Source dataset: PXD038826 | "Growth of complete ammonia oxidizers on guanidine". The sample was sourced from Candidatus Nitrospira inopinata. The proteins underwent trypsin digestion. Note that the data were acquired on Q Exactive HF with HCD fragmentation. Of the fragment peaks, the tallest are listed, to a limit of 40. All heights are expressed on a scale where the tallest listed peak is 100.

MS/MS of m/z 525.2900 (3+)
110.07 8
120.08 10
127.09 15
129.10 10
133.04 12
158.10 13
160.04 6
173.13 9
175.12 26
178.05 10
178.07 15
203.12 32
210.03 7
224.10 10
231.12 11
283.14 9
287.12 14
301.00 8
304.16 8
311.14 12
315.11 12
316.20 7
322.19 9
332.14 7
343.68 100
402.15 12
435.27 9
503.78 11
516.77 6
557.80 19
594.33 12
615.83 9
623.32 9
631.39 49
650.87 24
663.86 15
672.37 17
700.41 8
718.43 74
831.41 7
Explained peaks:
mz,ion
175.12,y1 +R
615.83,y10^2
672.37,y11^2 +I
231.12,b2 +MV
700.41,b7
663.86,y11-NH3^2
203.12,a2
Ranking:
1. MVIATALERDK(carb)QR [speculative, 25%]
2. (carb)-MVIATALERDKQR [speculative, 5%]
Precursor neutral mass: 1572.848 Da